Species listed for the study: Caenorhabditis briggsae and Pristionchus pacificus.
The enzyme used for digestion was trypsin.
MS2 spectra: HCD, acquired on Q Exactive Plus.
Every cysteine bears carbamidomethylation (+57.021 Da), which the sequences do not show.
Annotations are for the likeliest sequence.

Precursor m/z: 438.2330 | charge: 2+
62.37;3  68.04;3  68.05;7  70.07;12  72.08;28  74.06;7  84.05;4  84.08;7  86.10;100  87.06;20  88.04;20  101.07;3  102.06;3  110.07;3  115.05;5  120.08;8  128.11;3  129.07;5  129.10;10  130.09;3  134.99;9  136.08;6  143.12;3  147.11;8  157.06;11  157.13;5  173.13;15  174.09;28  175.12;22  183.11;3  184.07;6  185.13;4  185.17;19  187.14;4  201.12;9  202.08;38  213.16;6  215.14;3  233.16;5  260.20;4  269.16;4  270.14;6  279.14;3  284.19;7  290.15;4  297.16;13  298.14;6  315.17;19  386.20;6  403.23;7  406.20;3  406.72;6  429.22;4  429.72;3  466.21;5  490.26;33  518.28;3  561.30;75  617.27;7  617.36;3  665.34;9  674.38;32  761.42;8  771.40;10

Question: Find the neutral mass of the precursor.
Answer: 874.451 Da; that is (m/z − 1.00728) times 2.

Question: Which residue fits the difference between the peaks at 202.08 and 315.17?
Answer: Observed 113.09, residue mass 113.08, matched to leucine or isoleucine (L/I).

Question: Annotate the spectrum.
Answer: 175.12 -> y1; 290.15 -> y2; 403.23 -> y3; 490.26 -> y4; 561.30 -> y5; 674.38 -> y6; 761.42 -> y7; 202.08 -> b2; 315.17 -> b3; 386.20 -> b4; 184.07 -> b2-H2O; 297.16 -> b3-H2O; 298.14 -> b3-NH3; 87.06 -> a1; 174.09 -> a2; 429.22 -> parent-H2O++; 429.72 -> parent-NH3++; 157.13 -> internal-LA-CO; 173.13 -> internal-SL-CO; 183.11 -> internal-SL-H2O; 185.13 -> internal-LA; 201.12 -> internal-SL; 86.10 -> imm. L/I; 88.04 -> imm. D

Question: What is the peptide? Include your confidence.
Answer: NSLASIDR - 99%